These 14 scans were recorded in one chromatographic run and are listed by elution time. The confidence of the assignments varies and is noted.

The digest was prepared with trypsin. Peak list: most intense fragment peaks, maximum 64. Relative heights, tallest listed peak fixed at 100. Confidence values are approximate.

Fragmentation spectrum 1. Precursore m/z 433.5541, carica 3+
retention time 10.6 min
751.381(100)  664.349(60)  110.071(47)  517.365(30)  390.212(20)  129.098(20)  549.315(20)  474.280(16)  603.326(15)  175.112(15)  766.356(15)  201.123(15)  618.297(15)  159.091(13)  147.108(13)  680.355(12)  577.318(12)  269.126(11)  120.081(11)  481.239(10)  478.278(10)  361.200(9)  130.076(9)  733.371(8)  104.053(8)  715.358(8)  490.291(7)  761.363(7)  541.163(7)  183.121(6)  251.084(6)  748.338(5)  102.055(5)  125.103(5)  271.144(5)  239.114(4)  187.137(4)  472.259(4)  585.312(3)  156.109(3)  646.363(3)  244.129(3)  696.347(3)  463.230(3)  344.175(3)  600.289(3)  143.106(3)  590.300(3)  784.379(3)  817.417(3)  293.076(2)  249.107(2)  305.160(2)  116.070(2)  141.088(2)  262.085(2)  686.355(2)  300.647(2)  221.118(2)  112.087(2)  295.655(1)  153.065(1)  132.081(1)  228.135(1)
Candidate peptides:
1. HTLEHMAGVFR via the M+1 peak, probability 99%
Matched intensity: 24%
Annotation:
478.278: y4
549.315: y5
680.355: y6
817.417: y7
239.114: b2
481.239: b4
618.297: b5
305.160: y2-NH3
463.230: b4-H2O
600.289: b5-H2O
300.647: b5-H2O(2+)
228.135: int. AGV
102.055: immonium E
104.053: immonium M
110.071: immonium H
112.087: immonium R-NH3
120.081: immonium F

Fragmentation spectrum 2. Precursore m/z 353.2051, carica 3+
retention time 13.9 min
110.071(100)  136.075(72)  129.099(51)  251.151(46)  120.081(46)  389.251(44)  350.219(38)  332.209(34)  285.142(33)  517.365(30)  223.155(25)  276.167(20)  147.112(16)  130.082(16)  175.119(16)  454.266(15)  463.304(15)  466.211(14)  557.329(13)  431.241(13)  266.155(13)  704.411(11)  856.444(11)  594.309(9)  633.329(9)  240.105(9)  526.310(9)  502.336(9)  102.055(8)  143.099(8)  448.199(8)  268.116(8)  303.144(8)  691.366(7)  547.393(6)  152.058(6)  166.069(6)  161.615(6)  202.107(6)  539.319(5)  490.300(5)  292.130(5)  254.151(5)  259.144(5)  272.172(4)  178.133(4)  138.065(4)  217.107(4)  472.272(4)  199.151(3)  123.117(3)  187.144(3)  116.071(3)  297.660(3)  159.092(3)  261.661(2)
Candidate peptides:
1. HLVLYFHK via the M+1 peak, probability 95%
Matched intensity: 48%
Annotation:
147.112: y1
431.241: y3
594.309: y4
297.660: y4(2+)
251.151: b2
350.219: b3
463.304: b4
332.209: b3-H2O
223.155: a2
448.199: int. YFH
110.071: immonium H
120.081: immonium F
136.075: immonium Y

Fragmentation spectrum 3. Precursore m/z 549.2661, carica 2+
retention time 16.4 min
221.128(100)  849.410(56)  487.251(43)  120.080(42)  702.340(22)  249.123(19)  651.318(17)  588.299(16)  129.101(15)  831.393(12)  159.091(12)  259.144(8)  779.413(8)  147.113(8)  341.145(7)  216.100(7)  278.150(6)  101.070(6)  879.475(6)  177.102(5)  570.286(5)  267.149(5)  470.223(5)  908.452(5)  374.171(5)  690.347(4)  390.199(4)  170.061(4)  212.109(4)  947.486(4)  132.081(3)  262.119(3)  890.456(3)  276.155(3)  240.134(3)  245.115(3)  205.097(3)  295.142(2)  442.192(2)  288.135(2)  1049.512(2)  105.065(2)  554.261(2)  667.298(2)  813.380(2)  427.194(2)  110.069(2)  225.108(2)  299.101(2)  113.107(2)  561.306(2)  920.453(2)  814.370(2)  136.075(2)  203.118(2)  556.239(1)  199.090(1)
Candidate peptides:
1. TFFNTPNEK, probability 99%
Matched intensity: 72%
Annotation:
147.113: y1
276.155: y2
390.199: y3
487.251: y4
588.299: y5
702.340: y6
849.410: y7
249.123: b2
129.101: y1-H2O
470.223: y4-NH3
570.286: y5-H2O
831.393: y7-H2O
221.128: a2
262.119: int. FN
267.149: int. FF-CO
295.142: int. FF
341.145: int. PNE
427.194: int. NTPN
442.192: int. TPNE
120.080: immonium F

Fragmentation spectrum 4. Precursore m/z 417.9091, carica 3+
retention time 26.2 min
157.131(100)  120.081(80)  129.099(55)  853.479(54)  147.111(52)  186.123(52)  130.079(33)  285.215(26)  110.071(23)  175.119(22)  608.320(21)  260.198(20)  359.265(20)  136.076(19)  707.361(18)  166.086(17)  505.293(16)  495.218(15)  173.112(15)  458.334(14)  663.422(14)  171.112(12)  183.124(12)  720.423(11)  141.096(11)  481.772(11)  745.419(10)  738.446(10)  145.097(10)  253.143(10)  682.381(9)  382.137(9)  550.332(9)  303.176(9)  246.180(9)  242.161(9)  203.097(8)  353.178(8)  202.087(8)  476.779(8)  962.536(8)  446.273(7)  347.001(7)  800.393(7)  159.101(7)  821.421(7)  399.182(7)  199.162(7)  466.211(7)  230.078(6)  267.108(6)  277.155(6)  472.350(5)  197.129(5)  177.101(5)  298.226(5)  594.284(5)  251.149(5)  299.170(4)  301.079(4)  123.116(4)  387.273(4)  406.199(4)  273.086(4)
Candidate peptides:
1. ALNVDEHLLVK via the M+1 peak, probability 99%
Matched intensity: 31%
Annotation:
147.111: y1
246.180: y2
359.265: y3
472.350: y4
738.446: y6
853.479: y7
476.779: y8(2+)
299.170: b3
157.131: a2
382.137: int. DEH
495.218: int. DEHL
110.071: immonium H

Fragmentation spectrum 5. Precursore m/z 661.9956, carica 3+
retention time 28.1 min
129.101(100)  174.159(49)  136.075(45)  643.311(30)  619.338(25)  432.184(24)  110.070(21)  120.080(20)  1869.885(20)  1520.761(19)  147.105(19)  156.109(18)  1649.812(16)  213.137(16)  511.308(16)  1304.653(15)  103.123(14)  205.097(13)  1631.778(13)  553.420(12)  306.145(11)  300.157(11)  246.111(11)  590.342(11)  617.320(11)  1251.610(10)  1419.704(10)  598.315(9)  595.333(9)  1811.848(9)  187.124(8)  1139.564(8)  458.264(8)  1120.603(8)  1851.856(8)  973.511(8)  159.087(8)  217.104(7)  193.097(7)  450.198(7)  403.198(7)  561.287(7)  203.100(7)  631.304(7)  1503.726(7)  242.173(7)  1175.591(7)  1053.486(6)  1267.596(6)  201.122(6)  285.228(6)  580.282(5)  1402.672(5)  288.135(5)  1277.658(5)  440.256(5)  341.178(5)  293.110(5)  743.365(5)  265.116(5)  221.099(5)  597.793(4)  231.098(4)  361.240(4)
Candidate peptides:
1. LGYETNGGAFFLDRGHTK via the M+1 peak, probability 70%
Annotation:
973.511: y8
1120.603: y9
1419.704: y13
1520.761: y14
1649.812: y15
1869.885: y17
129.101: y1-H2O
1402.672: y13-NH3
1503.726: y14-NH3
1631.778: y15-H2O
1851.856: y17-H2O
110.070: immonium H
120.080: immonium F
136.075: immonium Y

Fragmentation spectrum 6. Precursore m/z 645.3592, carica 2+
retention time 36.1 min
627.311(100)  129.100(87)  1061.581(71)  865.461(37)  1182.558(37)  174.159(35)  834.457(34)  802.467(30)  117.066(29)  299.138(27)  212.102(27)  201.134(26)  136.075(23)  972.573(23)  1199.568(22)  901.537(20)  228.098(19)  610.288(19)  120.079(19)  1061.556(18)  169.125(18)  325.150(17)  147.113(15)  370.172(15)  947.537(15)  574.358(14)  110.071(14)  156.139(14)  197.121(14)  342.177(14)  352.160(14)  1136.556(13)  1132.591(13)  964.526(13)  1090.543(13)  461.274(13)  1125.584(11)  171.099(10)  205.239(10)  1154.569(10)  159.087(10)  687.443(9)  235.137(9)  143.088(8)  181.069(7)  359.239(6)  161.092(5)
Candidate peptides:
1. TSQAVDIISGGLK via the M+1 peak, probability 99%
Matched intensity: 18%
Annotation:
147.113: y1
461.274: y5
574.358: y6
687.443: y7
802.467: y8
901.537: y9
972.573: y10
299.138: b3-H2O
370.172: b4-H2O
1125.584: b12-NH3
161.092: a2

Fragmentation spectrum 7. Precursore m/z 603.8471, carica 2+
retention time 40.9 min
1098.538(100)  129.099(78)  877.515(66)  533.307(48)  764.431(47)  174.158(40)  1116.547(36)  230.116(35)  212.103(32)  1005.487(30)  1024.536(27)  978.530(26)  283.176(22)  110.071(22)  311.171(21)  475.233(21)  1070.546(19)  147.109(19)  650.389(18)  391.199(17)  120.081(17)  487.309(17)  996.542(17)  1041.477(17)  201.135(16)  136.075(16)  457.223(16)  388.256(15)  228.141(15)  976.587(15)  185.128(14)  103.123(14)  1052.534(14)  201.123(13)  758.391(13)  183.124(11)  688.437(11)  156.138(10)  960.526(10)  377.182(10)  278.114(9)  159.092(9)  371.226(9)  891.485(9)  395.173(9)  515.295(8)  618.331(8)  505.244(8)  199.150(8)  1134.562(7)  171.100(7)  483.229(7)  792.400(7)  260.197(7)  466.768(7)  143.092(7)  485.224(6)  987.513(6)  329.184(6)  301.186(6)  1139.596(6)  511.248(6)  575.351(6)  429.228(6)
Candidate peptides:
1. GATVLNYVQIK via the M+1 peak, probability 99%
Matched intensity: 28%
Annotation:
260.197: y2
388.256: y3
650.389: y5
764.431: y6
877.515: y7
976.587: y8
230.116: b3
329.184: b4
371.226: y3-NH3
212.103: b3-H2O
311.171: b4-H2O
301.186: a4
377.182: int. NYV
391.199: int. LNY
505.244: int. NYVQ
136.075: immonium Y

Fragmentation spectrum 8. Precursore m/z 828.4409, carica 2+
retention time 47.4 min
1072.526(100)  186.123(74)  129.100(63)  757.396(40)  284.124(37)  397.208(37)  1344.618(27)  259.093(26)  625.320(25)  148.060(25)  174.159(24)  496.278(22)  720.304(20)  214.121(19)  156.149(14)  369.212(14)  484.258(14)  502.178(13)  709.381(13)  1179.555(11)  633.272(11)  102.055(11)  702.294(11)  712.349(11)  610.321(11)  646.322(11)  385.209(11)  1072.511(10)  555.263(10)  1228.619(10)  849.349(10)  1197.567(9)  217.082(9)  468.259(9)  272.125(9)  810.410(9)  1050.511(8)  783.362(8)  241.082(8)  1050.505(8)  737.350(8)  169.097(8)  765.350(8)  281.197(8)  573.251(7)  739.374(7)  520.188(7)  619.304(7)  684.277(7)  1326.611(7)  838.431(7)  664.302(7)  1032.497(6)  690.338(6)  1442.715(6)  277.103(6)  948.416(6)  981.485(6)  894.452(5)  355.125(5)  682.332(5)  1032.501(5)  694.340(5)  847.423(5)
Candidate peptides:
1. LVVDGVPQLDIDESR via the M+1 peak, probability 60%
Annotation:
619.304: y5
847.423: y7
1072.526: y9
1228.619: y11
1442.715: y13
1326.611: y12-NH3
102.055: immonium E

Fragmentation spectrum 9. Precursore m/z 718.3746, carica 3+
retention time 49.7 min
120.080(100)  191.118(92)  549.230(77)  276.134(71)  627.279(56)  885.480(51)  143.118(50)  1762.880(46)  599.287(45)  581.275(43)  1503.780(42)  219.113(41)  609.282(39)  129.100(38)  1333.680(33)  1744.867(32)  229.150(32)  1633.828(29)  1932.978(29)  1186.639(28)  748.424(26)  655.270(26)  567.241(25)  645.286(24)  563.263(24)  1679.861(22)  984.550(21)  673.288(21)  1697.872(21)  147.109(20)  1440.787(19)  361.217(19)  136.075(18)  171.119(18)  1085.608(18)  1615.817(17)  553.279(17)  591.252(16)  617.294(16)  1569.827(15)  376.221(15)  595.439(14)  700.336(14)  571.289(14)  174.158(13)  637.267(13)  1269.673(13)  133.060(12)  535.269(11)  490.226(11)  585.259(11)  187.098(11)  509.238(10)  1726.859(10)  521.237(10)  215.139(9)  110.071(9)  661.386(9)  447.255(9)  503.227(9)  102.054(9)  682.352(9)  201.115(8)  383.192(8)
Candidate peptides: unknown

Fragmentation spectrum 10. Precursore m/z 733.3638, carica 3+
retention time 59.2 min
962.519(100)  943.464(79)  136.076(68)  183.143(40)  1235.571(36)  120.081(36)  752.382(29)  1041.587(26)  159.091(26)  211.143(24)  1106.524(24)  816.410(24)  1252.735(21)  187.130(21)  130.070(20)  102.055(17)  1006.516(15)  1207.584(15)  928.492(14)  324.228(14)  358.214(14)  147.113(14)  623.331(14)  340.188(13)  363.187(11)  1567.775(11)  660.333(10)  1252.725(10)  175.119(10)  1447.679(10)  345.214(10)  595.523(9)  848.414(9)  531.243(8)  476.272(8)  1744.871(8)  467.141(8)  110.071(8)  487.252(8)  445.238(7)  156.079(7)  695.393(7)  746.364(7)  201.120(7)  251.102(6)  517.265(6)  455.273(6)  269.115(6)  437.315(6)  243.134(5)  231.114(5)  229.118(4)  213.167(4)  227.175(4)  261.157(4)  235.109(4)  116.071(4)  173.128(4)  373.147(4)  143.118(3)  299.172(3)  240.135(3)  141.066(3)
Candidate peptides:
1. NAIRPFEDYEPLEFLSEK via the M+1 peak, probability 99%
Matched intensity: 52%
Annotation:
147.113: y1
363.187: y3
476.272: y4
752.382: y6
962.519: y8
299.172: b3
455.273: b4
943.464: b8
1106.524: b9
1235.571: b10
130.070: y2-NH3(2+)
211.143: int. PL
243.134: int. LE
340.188: int. EPL
487.252: int. PLEF
102.055: immonium E
120.081: immonium F
136.076: immonium Y

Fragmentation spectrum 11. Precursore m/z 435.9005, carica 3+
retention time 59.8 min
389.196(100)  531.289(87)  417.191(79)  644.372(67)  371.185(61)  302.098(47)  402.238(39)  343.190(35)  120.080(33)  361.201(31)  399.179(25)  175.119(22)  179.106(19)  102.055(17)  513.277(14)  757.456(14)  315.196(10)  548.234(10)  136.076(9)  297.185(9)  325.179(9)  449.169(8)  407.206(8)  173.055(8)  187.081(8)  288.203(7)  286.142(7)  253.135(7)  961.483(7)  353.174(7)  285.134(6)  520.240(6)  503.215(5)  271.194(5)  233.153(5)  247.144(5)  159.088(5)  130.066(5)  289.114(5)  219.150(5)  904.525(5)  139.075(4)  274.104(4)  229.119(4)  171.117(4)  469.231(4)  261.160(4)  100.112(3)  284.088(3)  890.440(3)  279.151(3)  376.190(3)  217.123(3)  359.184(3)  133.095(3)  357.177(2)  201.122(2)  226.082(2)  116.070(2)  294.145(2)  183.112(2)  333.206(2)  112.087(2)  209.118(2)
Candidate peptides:
1. DGEVFLLENLR via the M+1 peak, probability 99%
Matched intensity: 38%
Annotation:
175.119: y1
288.203: y2
531.289: y4
644.372: y5
757.456: y6
904.525: y7
173.055: b2
302.098: b3
548.234: b5
513.277: y4-H2O
284.088: b3-H2O
274.104: a3
520.240: a5
357.177: int. LEN
102.055: immonium E
112.087: immonium R-NH3
120.080: immonium F

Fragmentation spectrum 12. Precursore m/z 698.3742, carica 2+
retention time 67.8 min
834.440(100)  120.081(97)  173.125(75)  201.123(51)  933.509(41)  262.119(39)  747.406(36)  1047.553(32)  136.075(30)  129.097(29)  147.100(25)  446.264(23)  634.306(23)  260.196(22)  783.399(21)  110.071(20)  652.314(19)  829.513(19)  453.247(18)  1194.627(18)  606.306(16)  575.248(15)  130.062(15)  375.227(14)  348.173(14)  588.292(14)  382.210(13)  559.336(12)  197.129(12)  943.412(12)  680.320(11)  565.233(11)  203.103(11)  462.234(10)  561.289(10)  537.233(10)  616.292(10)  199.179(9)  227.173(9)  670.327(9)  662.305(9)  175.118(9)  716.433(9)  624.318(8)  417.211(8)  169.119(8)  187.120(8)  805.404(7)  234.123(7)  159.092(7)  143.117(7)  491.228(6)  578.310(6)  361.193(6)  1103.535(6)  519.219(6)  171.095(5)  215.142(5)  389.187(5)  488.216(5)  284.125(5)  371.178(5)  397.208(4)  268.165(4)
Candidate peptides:
1. SLFNVSGMIADLK via the M+1 peak, probability 99%
Matched intensity: 45%
Annotation:
260.196: y2
375.227: y3
446.264: y4
559.336: y5
747.406: y7
834.440: y8
933.509: y9
1047.553: y10
1194.627: y11
201.123: b2
462.234: b4
234.123: int. FN-CO
262.119: int. FN
389.187: int. SGMI
120.081: immonium F

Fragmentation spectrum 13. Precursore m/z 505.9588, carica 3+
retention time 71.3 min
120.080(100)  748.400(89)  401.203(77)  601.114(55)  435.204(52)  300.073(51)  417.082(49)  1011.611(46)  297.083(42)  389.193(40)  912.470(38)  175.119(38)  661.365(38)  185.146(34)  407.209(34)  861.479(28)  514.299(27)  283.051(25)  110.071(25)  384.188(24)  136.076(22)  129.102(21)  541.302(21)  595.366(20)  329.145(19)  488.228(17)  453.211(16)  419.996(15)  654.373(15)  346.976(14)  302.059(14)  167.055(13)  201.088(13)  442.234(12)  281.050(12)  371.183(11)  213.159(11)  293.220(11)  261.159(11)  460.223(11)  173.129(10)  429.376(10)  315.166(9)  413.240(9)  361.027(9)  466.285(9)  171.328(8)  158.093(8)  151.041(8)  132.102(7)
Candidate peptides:
1. VLAEQILSFLPER via the M+1 peak, probability 99%
Matched intensity: 33%
Annotation:
175.119: y1
514.299: y4
661.365: y5
748.400: y6
861.479: y7
213.159: b2
413.240: b4
541.302: b5
654.373: b6
158.093: y1-NH3
384.188: y3-NH3
329.145: int. AEQ
120.080: immonium F

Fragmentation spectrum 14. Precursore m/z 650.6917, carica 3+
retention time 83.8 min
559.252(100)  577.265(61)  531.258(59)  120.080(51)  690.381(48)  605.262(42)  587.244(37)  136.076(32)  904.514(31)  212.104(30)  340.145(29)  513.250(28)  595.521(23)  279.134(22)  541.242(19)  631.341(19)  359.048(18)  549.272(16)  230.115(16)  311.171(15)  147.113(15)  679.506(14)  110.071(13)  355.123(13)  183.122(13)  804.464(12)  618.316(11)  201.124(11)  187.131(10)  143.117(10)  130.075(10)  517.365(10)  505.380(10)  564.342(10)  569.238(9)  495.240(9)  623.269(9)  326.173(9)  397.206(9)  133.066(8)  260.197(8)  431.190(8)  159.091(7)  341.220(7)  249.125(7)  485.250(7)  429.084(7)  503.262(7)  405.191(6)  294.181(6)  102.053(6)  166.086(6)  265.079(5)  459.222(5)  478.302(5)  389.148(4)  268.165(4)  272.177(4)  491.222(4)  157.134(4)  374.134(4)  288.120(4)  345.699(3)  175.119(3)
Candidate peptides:
1. LIEFDLNTVTIPDLAFK via the M+1 peak, probability 60%
2. LIEFDLN[Deamidated]TVTIPDLAFK, probability 5%
Annotation (first sequence):
147.113: y1
294.181: y2
478.302: y4
690.381: y6
904.514: y8
618.316: b5
120.080: immonium F